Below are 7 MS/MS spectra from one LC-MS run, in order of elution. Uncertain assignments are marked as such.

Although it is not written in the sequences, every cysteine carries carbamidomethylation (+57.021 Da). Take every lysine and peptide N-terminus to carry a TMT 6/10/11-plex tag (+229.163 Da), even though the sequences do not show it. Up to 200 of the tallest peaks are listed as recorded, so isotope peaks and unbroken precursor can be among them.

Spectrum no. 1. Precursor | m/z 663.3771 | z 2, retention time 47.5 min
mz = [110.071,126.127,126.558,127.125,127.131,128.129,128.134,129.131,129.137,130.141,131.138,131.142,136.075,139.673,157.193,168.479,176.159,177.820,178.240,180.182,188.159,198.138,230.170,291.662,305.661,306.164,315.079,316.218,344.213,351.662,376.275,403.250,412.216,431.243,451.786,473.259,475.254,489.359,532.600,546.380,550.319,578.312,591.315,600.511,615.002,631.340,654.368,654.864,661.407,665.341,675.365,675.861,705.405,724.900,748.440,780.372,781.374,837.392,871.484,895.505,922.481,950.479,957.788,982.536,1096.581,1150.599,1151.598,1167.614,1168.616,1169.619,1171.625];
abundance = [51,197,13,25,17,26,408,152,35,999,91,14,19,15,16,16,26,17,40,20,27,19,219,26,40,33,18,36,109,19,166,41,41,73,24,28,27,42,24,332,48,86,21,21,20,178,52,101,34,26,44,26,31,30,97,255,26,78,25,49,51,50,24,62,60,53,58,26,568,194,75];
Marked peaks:
376.275,y1 +K
489.359,y2 +L
546.380,y3 +G
661.407,y4 +D
748.440,y5 +S
895.505,y6 +F
982.536,y7 +S
344.213,b1 +N
431.243,b2 +S
578.312,b3 +F
665.341,b4 +S
780.372,b5 +D
837.392,b6 +G
950.479,b7 +L
316.218,a1
403.250,a2
550.319,a3
922.481,a7
654.368,precursor-H2O^2
654.864,precursor-NH3^2
230.170,tag ion
126.127,reporter ion
127.125,reporter ion
127.131,reporter ion
128.129,reporter ion
128.134,reporter ion
129.131,reporter ion
129.137,reporter ion
130.141,reporter ion
131.138,reporter ion
131.142,reporter ion
781.374,b5 M+1
Candidates:
1. NSFSDGLK: very strong
Monoisotopic mass: 1324.7393 Da; Intensity explained: 66%; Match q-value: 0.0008; Order not shown by the fragments: none

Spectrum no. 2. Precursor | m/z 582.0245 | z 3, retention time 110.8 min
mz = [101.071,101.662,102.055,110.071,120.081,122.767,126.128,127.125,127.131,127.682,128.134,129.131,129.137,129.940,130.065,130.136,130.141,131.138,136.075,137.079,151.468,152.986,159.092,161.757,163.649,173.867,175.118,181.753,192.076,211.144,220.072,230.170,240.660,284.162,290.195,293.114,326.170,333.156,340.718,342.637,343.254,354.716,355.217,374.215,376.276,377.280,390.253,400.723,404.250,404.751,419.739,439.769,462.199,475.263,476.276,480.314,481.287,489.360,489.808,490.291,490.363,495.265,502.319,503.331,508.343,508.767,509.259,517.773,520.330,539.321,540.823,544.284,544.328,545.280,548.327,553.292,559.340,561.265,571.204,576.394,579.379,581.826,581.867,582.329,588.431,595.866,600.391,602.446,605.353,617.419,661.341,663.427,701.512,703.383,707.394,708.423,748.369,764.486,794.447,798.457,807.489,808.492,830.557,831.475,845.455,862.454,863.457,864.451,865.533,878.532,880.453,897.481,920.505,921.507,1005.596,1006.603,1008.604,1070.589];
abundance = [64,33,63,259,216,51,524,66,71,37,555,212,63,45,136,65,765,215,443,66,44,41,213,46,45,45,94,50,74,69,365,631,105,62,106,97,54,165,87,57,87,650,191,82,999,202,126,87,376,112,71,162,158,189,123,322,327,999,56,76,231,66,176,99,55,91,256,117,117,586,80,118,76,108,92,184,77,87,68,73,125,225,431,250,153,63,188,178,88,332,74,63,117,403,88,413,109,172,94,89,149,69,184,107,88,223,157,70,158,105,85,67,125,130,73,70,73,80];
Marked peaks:
376.276,y1 +K
489.360,y2 +L
617.419,y3 +Q
764.486,y4 +F
865.533,y5 +T
343.254,b1 +L
480.314,b2 +H
240.660,b2^2
579.379,b3 +V
290.195,b3^2
708.423,b4 +E
354.716,b4^2
807.489,b5 +V
404.250,b5^2
878.532,b6 +A
439.769,b6^2
490.291,b7^2 +T
600.391,y3-NH3
481.287,b7-H2O^2
101.071,imm(Q)
102.055,imm(E)
110.071,imm(H)
120.081,imm(F)
230.170,tag ion
126.128,reporter ion
127.125,reporter ion
127.131,reporter ion
128.134,reporter ion
129.131,reporter ion
129.137,reporter ion
130.136,reporter ion
130.141,reporter ion
131.138,reporter ion
355.217,b4^2 M+1
377.280,y1 M+1
404.751,b5^2 M+1
490.363,y2 M+1
808.492,b5 M+1
Candidates:
1. LHVEVATFQLK with an M+1 precursor: very strong
Monoisotopic mass: 1742.0496 Da; Intensity explained: 52%; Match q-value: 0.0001; Order not shown by the fragments: none

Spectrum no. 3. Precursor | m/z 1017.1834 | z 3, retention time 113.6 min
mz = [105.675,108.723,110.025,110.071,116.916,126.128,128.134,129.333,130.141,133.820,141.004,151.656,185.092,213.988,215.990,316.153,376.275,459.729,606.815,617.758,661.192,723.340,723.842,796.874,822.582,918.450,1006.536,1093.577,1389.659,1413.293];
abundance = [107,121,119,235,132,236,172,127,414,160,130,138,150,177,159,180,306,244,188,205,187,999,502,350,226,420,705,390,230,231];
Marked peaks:
376.275,y1 +K
1006.536,y7
1093.577,y8 +S
918.450,b6
459.729,b6^2
723.340,b11^2
796.874,b12^2 +F
606.815,y9-H2O^2
185.092,internal-SP
110.071,imm(H)
126.128,reporter ion
128.134,reporter ion
130.141,reporter ion
723.842,b11^2 M+1
Candidates:
1. TTAHYDPATEEFILHSPDFEAAK with an M+1 precursor: strong
Monoisotopic mass: 3047.5282 Da; Intensity explained: 67%; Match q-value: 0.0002; Order not shown by the fragments: T1-D6, P7-E11, I13-H15, P17-A22

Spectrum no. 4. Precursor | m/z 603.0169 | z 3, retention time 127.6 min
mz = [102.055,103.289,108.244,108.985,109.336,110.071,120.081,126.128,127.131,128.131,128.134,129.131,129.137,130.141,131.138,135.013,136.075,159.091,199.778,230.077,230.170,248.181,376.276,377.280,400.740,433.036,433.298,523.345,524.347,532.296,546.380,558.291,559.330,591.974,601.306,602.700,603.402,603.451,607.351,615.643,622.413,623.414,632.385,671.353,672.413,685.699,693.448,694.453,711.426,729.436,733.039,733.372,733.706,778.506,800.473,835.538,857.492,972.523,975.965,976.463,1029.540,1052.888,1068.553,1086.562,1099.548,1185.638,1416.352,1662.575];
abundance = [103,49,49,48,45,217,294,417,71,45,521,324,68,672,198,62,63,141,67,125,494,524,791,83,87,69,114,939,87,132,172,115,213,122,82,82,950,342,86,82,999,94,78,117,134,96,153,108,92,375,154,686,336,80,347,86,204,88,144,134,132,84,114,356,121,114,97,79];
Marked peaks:
376.276,y1 +K
523.345,y2 +F
622.413,y3 +V
778.506,y5 +GV
559.330,b3 +ISE
672.413,b4 +L
729.436,b5 +G
800.473,b6 +A
857.492,b7 +G
972.523,b8 +N(deam)
1029.540,b9 +G
1086.562,b10 +G
1185.638,b11 +V
711.426,b5-H2O
1068.553,b10-H2O
230.077,internal-GN(deam)G
102.055,imm(E)
120.081,imm(F)
230.170,tag ion
126.128,reporter ion
127.131,reporter ion
128.131,reporter ion
128.134,reporter ion
129.131,reporter ion
129.137,reporter ion
130.141,reporter ion
131.138,reporter ion
377.280,y1 M+1
524.347,y2 M+1
623.414,y3 M+1
Candidates:
1. ISELGAGN(deam)GGVVFK: very strong
Monoisotopic mass: 1806.0293 Da; Intensity explained: 58%; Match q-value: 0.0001; Order not shown by the fragments: I1-E3

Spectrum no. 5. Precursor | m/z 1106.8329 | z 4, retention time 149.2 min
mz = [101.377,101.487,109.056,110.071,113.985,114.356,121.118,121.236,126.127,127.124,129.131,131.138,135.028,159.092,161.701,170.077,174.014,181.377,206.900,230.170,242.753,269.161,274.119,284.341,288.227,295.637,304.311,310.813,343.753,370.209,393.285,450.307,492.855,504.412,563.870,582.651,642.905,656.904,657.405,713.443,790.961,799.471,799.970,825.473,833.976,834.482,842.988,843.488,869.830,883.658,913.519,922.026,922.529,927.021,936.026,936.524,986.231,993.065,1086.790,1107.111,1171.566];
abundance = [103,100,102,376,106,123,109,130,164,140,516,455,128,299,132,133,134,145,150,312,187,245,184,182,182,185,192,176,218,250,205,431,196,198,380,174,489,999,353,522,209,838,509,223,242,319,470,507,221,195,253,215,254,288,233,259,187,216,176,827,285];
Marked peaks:
269.161,y2 +HL
370.209,y3 +T
343.753,b2^2 +KV
393.285,b3^2 +V
450.307,b4^2 +N
563.870,b6^2 +LN
656.904,b8^2 +GE
713.443,b9^2 +L
799.471,b11^2 +GD
842.988,b12^2 +S
936.026,b13^2 +W
790.961,b11-NH3^2
833.976,b12-H2O^2
927.021,b13-H2O^2
274.119,internal-SW
110.071,imm(H)
159.092,imm(W)
230.170,tag ion
126.127,reporter ion
127.124,reporter ion
129.131,reporter ion
131.138,reporter ion
657.405,b8^2 M+1
799.970,b11^2 M+1
834.482,b12-H2O^2 M+1
843.488,b12^2 M+1
936.524,b13^2 M+1
Candidates:
1. KVVNLNGELGDSWIVPLDNLTKDDLDEEEDTHL with an M+1 precursor: moderate
2. KVVNLNGELGDSWIVPLDN(deam)LTKDDLDEEEDTHL: very weak
A deamidated peptide is hard to tell from a heavier isotope of the unmodified one.

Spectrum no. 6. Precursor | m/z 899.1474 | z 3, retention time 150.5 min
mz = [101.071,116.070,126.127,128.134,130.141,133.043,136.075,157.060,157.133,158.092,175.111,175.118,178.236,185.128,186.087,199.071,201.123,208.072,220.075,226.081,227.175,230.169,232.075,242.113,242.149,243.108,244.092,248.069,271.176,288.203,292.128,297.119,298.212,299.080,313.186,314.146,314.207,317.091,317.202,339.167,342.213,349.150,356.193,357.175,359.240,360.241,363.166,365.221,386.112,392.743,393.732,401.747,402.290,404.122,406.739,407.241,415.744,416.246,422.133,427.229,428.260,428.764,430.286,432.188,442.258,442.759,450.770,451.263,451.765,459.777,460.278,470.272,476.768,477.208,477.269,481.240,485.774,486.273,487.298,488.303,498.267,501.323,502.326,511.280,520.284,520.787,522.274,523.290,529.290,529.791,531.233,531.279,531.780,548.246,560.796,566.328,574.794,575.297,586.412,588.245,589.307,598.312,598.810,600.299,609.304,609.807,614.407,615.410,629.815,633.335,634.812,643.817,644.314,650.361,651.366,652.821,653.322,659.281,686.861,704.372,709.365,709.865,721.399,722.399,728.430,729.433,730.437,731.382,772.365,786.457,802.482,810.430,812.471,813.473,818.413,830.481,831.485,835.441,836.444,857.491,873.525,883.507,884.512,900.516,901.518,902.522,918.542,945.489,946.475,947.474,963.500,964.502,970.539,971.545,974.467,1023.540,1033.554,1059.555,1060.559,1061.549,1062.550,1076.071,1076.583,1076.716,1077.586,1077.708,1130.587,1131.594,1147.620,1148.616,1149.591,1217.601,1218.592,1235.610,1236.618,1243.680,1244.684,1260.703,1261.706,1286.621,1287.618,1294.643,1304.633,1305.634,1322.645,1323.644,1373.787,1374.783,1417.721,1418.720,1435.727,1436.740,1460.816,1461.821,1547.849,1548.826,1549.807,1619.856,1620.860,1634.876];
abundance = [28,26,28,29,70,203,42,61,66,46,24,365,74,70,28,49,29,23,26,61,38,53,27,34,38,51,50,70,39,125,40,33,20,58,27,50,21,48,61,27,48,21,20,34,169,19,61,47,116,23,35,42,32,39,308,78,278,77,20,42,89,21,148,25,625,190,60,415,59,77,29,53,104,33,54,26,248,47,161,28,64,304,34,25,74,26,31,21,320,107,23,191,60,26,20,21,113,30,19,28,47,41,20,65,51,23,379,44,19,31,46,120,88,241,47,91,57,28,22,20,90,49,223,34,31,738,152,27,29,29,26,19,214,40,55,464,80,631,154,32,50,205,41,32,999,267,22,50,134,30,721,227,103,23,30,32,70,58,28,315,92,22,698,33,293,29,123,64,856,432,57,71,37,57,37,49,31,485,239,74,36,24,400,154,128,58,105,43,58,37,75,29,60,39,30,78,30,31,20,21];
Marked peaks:
175.118,y1 +R
288.203,y2 +I
359.240,y3 +A
487.298,y4 +Q
650.361,y5 +Y
721.399,y6 +A
835.441,y7 +N
963.500,y8 +Q
1076.583,y9 +L
1147.620,y10 +A
1260.703,y11 +L
1373.787,y12 +L
1460.816,y13 +S
1547.849,y14 +S
1634.876,y15 +S
317.202,b1 +S
430.286,b2 +I
501.323,b3 +A
614.407,b4 +L
729.433,b5 +D
830.481,b6 +T
901.518,b7 +A
1061.549,b8 +C
1235.610,b10 +SS
1322.645,b11 +S
1435.727,b12 +L
1619.856,b14 +LA
158.092,y1-NH3
271.176,y2-NH3
342.213,y3-NH3
470.272,y4-NH3
633.335,y5-NH3
704.372,y6-NH3
818.413,y7-NH3
946.475,y8-NH3
1059.555,y9-NH3
1243.680,y11-NH3
812.471,b6-H2O
883.507,b7-H2O
1217.601,b10-H2O
1304.633,b11-H2O
1417.721,b12-H2O
402.290,a2
586.412,a4
802.482,a6
873.525,a7
1033.554,a8
1294.643,a11
157.133,internal-IA-CO
185.128,internal-IA
186.087,internal-NA
201.123,internal-SL
220.075,internal-CS-CO
227.175,internal-LL
232.075,internal-AC
242.149,internal-LQ
243.108,internal-QN
248.069,internal-CS
292.128,internal-YQ
298.212,internal-IAL
313.186,internal-ALQ
314.146,internal-QNA
314.207,internal-SLL
349.150,internal-NAY
356.193,internal-LQN
363.166,internal-AYQ
422.133,internal-CSSS
427.229,internal-ALQN
477.208,internal-QNAY
101.071,imm(Q)
133.043,imm(C(cam))
136.075,imm(Y)
230.169,tag ion
126.127,reporter ion
128.134,reporter ion
130.141,reporter ion
360.241,y3 M+1
488.303,y4 M+1
502.326,b3 M+1
615.410,b4 M+1
651.366,y5 M+1
722.399,y6 M+1
730.437,b5 M+1
813.473,b6-H2O M+1
831.485,b6 M+1
836.444,y7 M+1
884.512,b7-H2O M+1
902.522,b7 M+1
947.474,y8-NH3 M+1
964.502,y8 M+1
1060.559,y9-NH3 M+1
1062.550,b8 M+1
1077.586,y9 M+1
1148.616,y10 M+1
1236.618,b10 M+1
1244.684,y11-NH3 M+1
1261.706,y11 M+1
1305.634,b11-H2O M+1
1323.644,b11 M+1
1374.783,y12 M+1
1418.720,b12-H2O M+1
1436.740,b12 M+1
1461.821,y13 M+1
1620.860,b14 M+1
Candidates:
1. SIALDTACSSSLLALQNAYQAIR: very strong
Monoisotopic mass: 2694.4214 Da; Intensity explained: 68%; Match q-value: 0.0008; Order not shown by the fragments: none

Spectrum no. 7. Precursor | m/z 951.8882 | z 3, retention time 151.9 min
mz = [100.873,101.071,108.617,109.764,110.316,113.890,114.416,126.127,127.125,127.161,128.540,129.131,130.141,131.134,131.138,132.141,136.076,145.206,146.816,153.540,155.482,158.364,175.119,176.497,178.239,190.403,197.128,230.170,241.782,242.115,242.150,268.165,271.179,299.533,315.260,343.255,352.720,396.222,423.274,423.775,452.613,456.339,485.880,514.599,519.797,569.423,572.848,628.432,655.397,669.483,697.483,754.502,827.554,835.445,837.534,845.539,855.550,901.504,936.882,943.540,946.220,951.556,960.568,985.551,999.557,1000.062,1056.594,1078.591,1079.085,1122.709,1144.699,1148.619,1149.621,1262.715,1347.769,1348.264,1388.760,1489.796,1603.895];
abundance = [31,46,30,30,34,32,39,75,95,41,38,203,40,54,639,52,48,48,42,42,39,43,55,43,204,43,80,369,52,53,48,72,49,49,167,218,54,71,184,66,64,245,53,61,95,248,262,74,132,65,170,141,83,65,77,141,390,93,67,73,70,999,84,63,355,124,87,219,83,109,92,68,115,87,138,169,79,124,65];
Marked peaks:
845.539,y5
423.274,y5^2
960.568,y6 +D
1144.699,y8 +AI
572.848,y8^2
1388.760,y10 +ED
1489.796,y11 +T
901.504,y14^2 +AQL
999.557,y16^2 +PV
1078.591,y18^2 +GT
343.255,b1 +I
456.339,b2 +L
569.423,b3 +L
697.483,b4 +Q
754.502,b5 +G
855.550,b6 +T
1122.709,b9 +PVA
628.432,y3-NH3
943.540,y6-NH3
837.534,b6-H2O
315.260,a1
669.483,a4
827.554,a6
951.556,precursor^3
197.128,internal-PV
242.150,internal-LQ
268.165,internal-PVA
396.222,internal-PVAQ
101.071,imm(Q)
230.170,tag ion
126.127,reporter ion
127.125,reporter ion
129.131,reporter ion
130.141,reporter ion
131.134,reporter ion
131.138,reporter ion
132.141,reporter ion M+1
423.775,y5^2 M+1
1000.062,y16^2 M+1
1079.085,y18^2 M+1
Candidates:
1. ILLQGTPVAQLTEDAIDAERLK with an M+1 precursor: very strong
Monoisotopic mass: 2851.6425 Da; Intensity explained: 73%; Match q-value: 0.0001; Order not shown by the fragments: P7-V8, Q10-L11, E13-D14, A15-I16, A18-K22

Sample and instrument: The material is from Felis catus. The sample: material: kidney medulla. The protease here was trypsin. Acquisition instrument: Orbitrap Fusion Lumos.